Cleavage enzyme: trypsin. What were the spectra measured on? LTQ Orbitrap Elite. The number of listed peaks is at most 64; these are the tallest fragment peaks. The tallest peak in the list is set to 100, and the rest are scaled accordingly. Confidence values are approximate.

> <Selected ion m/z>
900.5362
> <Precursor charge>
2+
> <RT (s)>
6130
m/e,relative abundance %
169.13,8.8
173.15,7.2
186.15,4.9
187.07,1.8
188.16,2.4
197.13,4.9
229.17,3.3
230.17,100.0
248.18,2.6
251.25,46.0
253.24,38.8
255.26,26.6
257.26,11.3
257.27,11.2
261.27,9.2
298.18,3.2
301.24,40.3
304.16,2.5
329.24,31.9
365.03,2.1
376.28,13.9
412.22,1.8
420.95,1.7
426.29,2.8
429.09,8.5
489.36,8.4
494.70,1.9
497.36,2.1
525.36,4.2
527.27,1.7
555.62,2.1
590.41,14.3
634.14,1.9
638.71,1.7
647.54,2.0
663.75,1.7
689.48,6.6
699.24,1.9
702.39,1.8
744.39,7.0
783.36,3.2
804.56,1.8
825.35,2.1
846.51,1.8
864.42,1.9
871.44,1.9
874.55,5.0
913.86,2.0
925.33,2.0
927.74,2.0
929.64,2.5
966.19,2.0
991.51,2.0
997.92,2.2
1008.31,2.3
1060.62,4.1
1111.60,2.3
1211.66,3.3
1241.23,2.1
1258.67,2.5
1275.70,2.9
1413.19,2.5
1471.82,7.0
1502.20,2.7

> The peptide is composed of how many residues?
Peptide length = 13 residues.

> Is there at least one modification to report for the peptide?
Yes, namely a TMT 6/10/11-plex tag on the N-terminus and a TMT 6/10/11-plex tag on K13.

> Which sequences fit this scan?
[TMT6plex]-VPVTNGEGQVTLK[TMT6plex], confident, 99%

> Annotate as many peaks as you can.
376.28 is y1 | 489.36 is y2 | 590.41 is y3 | 689.48 is y4 | 874.55 is y6 | 1060.62 is y8 | 1275.70 is y10 | 1471.82 is y12 | 329.24 is b1 | 426.29 is b2 | 525.36 is b3 | 1111.60 is b9 | 1258.67 is y10-NH3 | 301.24 is a1 | 497.36 is a3 | 298.18 is PVT internal | 412.22 is PVTN internal | 230.17 is whole tag

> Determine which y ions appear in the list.
y1, y2, y3, y4, y6, y8, y10 and y12.

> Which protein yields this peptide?
Complement C3-like (A0A3Q2EAS2), residues 298 to 310.